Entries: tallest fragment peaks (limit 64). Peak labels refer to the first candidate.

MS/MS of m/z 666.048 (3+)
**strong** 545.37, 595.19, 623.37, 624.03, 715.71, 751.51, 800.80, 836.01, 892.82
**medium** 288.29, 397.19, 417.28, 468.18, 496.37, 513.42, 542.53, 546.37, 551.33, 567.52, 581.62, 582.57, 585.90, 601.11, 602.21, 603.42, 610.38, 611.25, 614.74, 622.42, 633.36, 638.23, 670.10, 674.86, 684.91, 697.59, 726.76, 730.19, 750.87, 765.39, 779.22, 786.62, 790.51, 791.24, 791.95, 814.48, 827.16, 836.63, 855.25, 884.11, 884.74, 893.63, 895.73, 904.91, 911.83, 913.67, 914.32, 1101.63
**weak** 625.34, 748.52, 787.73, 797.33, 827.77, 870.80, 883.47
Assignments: none made
Possible peptides: none found

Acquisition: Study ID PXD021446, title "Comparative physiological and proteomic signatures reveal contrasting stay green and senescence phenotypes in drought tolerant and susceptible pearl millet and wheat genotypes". Species in the dataset: Triticum aestivum and [Pennisetum] glaucum subsp. monodii. SDS/phenol protein extraction, SDS-PAGE pre-fractionation, in-gel trypsin digestion; 1 µg peptides on EASY-Spray C18 50 cm column, 90 min gradient, nESI-MS/MS on LTQ Orbitrap Elite, top-20 CID data-dependent acquisition; NSAF label-free quantification. The sample: extract: total protein, SDS-PAGE pre-fractionated, in-gel tryptic digest. For digestion, trypsin was used. Acquired on LTQ Orbitrap Elite with CID. Fragment m/z values are accurate only to about 0.5.